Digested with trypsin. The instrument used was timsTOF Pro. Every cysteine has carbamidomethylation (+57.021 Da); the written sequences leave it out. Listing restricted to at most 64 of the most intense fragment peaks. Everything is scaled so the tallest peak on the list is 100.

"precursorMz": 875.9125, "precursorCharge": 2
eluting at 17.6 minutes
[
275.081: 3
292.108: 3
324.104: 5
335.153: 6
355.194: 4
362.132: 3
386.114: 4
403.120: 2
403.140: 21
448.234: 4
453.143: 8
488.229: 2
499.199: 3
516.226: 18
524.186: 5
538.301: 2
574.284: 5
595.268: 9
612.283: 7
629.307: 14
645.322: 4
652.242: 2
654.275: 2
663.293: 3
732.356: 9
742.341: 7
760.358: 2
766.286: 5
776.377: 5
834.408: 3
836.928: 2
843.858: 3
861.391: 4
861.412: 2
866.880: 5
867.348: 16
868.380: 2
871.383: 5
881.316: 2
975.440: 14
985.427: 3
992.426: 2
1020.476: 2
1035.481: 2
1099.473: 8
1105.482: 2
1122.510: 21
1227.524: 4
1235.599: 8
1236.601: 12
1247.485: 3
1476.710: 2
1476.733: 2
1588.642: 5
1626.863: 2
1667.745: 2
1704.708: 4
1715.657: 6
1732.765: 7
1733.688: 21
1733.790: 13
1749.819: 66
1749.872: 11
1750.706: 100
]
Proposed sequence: CNQIIFNESASDQPK
Reliability: confident
Chemical formula: C73H115N21O27S; Monoisotopic mass: 1749.7992 Da; Mass error: +6.4 ppm; Cleavages seen: 9 of 14; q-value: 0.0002; From protein: Apical membrane antigen 1 (PBANKA_0915000, A0A509ALI5); Location: 282-296; Taxon: Plasmodium berghei; Order not shown by the fragments: C1-N2, S11-K15
Ions assigned: 275.081: b2; 355.194: y3-NH3; 386.114: b3-NH3; 403.140: b3; 488.229: a4; 499.199: b4-NH3; 516.226: b4; 574.284: y5; 612.283: b5-NH3; 629.307: b5; 645.322: y6; 732.356: y7; 776.377: b6; 861.391: y8; 975.440: y9; 1105.482: y10-NH3; 1122.510: y10; 1235.599: y11; 1236.601: y11 M+1; 1476.733: y13
Further peaks fit a co-eluting peptide: YCEAQNNEFM[+15.9949]LCR (2+, m/z 875.86): 324.104: b2; 335.153: y2; 448.234: y3; 453.143: b3; 595.268: y4; 652.242: b5; 742.341: y5; 766.286: b6; 871.383: y6; 985.427: y7; 1099.473: y8; 1227.524: y9